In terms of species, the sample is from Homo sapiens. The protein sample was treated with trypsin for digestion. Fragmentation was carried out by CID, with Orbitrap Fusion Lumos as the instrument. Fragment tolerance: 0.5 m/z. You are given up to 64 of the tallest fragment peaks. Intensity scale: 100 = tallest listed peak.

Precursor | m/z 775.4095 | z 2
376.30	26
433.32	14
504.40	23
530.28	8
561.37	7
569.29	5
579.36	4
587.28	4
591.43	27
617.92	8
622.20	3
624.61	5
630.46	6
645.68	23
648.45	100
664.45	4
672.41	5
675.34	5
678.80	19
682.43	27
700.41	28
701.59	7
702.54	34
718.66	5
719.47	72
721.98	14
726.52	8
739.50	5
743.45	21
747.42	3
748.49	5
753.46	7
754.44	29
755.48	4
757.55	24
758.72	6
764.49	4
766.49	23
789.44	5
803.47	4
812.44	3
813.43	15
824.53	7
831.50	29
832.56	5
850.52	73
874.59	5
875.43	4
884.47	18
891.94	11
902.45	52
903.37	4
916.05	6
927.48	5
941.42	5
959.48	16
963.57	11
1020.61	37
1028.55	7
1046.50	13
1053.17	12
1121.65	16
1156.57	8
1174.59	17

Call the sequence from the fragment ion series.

The neutral mass calculated from the precursor m/z 775.4095 and charge 2+ is 1548.804 Da.

y ions: C-terminus first, starting mass water plus a proton (19.018):
y1 376.30: +357.28 = K(+229.16)
y2 504.40: +128.10 = Q
y3 591.43: +87.03 = S
y4 648.45: +57.02 = G
y5 719.47: +71.02 = A
y6 850.52: +131.05 = M
y7 963.57: +113.05 = L/I
y8 1020.61: +57.04 = G
y9 1121.65: +101.04 = T
The gap from the last y ion to the whole peptide (MH+) is 428.16, which corresponds to maybe A + K(+229.16); order not shown

b ladder, starting at 1.007 for a proton, read from the N-terminus:
b 530.28: +529.27 = residues left unassigned
b 587.28: +57.00 = G
b 700.41: +113.13 = L/I
b 831.50: +131.09 = M
b 902.45: +70.95 = A
b 959.48: +57.03 = G
b 1046.50: +87.02 = S
b 1174.59: +128.09 = Q
The last b ion falls 357.21 short of MH+ minus water, which corresponds to K(+229.16)

From these steps alone: [gap 428.16]TGLMAGSQK(tmt). L = Leu or Ile.

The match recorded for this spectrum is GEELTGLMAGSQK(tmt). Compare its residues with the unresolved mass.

- GEEL: calculated 428.191, observed 428.16
Its calculated mass is 1548.802 Da, and the precursor gives 1548.804.

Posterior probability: 0.99
Interpreted peaks: {"376.30": "y1", "504.40": "y2", "530.28": "b5", "561.37": "y9^2", "569.29": "b6-18", "587.28": "b6", "591.43": "y3", "617.92": "y10^2", "630.46": "y4-18", "648.45": "y4", "672.41": "a7", "682.43": "b7-18 or y11^2", "700.41": "b7", "701.59": "b7+i", "719.47": "y5", "766.49": "precursor-18^2", "803.47": "a8", "813.43": "b8-18", "831.50": "b8", "850.52": "y6", "884.47": "b9-18", "902.45": "b9", "903.37": "b9+i", "941.42": "b10-18", "959.48": "b10", "963.57": "y7", "1020.61": "y8", "1028.55": "b11-18", "1046.50": "b11", "1121.65": "y9", "1156.57": "b12-18", "1174.59": "b12"}